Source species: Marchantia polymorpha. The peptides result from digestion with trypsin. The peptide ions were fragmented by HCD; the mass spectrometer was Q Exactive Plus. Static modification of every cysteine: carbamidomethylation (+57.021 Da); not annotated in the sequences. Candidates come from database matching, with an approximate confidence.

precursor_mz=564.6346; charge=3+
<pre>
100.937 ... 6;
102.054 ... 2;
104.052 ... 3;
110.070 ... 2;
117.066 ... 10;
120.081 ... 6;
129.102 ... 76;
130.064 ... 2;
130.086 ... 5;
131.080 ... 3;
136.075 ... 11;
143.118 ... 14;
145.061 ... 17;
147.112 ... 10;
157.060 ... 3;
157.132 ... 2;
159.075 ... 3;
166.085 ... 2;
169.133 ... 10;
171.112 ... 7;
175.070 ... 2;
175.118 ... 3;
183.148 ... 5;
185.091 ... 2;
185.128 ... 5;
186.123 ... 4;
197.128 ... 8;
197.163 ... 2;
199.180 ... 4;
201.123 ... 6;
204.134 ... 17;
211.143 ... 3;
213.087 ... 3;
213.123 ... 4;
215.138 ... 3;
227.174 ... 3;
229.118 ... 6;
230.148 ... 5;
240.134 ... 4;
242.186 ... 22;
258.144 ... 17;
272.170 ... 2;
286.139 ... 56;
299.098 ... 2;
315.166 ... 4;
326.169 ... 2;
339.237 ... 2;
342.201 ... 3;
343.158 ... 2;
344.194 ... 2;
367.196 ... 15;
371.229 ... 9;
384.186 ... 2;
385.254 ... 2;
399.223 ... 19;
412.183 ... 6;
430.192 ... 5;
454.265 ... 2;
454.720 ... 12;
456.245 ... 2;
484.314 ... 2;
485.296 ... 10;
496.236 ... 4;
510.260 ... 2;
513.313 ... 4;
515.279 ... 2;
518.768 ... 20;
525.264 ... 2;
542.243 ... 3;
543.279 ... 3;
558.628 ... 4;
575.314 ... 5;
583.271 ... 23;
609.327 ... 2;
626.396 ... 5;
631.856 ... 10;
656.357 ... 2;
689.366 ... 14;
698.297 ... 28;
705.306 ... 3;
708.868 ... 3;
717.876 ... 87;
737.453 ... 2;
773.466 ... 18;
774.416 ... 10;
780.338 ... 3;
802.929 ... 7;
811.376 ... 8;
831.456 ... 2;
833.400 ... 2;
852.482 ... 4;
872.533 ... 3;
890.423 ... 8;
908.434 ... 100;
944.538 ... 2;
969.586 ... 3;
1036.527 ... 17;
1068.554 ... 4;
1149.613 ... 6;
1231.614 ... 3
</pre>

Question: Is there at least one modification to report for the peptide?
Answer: Yes - deamidation on N11.

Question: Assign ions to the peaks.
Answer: 147.112 (y1) | 204.134 (y2) | 367.196 (y3) | 496.236 (y4) | 583.271 (y5) | 698.297 (y6) | 811.376 (y7) | 908.434 (y8) | 454.720 (y8 2+) | 1036.527 (y9) | 518.768 (y9 2+) | 1149.613 (y10) | 575.314 (y10 2+) | 631.856 (y11 2+) | 689.366 (y12 2+) | 717.876 (y13 2+) | 774.416 (y14 2+) | 802.929 (y15 2+) | 145.061 (b2) | 258.144 (b3) | 315.166 (b4) | 430.192 (b5) | 543.279 (b6) | 656.357 (b7) | 129.102 (y1-H2O) | 130.086 (y1-NH3) | 186.123 (y2-H2O) | 890.423 (y8-H2O) | 510.260 (y9-NH3 2+) | 708.868 (y13-H2O 2+) | 240.134 (b3-H2O) | 412.183 (b5-H2O) | 525.264 (b6-H2O) | 117.066 (a2) | 230.148 (a3) | 515.279 (a6) | 558.628 (p-H2O 3+) | 143.118 (int. GI-CO) | 171.112 (int. GI) | 183.148 (int. PL-CO) | 199.180 (int. IL-CO) | 201.123 (int. DI-CO) | 211.143 (int. PL) | 227.174 (int. IL) | 229.118 (int. DI) | 242.186 (int. LK) | 286.139 (int. IGD) | 326.169 (int. PLN(+0.98)) | 339.237 (int. LKP) | 342.201 (int. DIL) | 343.158 (int. GIGD) | 399.223 (int. IGDI) | 454.265 (int. KPLN(+0.98)) | 542.243 (int. PLN(+0.98)SE) | 705.306 (int. PLN(+0.98)SEY) | 102.054 (imm(E)) | 136.075 (imm(Y))

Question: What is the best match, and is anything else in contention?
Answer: SGIGDILKPLN(+0.98)SEYGK
ID confidence: 0.99

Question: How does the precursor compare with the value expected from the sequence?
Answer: The deviation from the calculated m/z of 564.6332 is +2.5 ppm.

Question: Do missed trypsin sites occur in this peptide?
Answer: Zero missed sites.